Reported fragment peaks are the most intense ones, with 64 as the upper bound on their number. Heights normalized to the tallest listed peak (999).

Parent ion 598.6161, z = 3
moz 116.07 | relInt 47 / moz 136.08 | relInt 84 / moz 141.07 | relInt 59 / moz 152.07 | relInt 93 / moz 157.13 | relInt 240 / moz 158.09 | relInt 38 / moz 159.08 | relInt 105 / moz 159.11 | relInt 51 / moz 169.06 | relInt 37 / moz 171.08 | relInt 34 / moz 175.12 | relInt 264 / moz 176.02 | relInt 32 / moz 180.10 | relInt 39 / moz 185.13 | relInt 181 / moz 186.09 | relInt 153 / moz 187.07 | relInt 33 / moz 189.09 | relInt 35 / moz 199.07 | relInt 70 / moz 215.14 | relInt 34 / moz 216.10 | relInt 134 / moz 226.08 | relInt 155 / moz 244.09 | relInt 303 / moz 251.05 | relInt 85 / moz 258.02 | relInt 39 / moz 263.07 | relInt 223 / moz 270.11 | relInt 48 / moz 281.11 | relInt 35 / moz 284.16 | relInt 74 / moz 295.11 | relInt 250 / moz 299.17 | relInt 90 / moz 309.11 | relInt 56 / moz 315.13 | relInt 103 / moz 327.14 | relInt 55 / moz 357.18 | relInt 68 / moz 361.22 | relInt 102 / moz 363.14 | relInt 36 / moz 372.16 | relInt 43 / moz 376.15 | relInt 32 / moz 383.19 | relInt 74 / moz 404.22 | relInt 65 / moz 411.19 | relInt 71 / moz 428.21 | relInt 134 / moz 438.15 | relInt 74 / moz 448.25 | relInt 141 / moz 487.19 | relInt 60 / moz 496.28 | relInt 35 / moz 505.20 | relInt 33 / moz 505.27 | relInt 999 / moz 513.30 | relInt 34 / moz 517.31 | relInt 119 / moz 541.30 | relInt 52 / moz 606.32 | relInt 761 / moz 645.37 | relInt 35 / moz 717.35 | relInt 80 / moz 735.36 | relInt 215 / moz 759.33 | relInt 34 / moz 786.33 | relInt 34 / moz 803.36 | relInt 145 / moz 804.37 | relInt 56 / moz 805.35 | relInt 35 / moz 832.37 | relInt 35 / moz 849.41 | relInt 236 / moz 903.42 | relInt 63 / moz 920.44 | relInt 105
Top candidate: LANELM(ox)DAANETGSSVR
Conf.: 0.99
Modifications: oxidation on M6 | Calculated monoisotopic mass: 1792.8261 Da | Precursor error: +0.2 ppm | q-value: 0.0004 | From protein: Small ribosomal subunit protein uS7 (rpsG, Q31PV3) | Protein positions: 120-136 | Protein's organism: Synechococcus elongatus | Observed mass: 1792.826 Da
Marked peaks: 505.27: y5+ | 606.32: y6+ | 244.09: internal NE | 175.12: y1+ | 157.13: a2+ | 849.41: y8+ | 263.07: internal M(ox)D | 735.36: y7+ | 185.13: b2+ | 226.08: internal NE-H2O | 186.09: internal AN | 803.36: b7+ | 448.25: y4+ | 216.10: internal NE-CO | 428.21: b4+ | 159.08: internal TG | 920.44: y9+ | 315.13: internal ANE | 361.22: y3+ | 299.17: b3+ | 717.35: y7-H2O+ | 411.19: b4-NH3+ | 357.18: internal NEL | 903.42: y9-NH3+ | 141.07: internal TG-H2O | 541.30: b5+ | 158.09: y1-NH3+ | 513.30: a5+ | 786.33: b7-NH3+ | 187.07: internal DA | 376.15: internal LM(ox)D

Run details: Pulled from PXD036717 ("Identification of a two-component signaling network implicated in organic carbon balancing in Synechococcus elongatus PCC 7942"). The sample derives from Synechococcus elongatus PCC 7942 = FACHB-805. Sample conditions: strain: PCC 7942; material: cells; genotype: sucrose export strain (CscB-SPS); extract: streptavidin-enriched biotinylated proteins; comparison: ManS-APEX2 bait versus parent strain without fusion. Proteins were subjected to digestion with trypsin. Analysis was carried out on Q Exactive. Processing: isotope clusters collapsed and converted to charge 1; other peaks left as measured.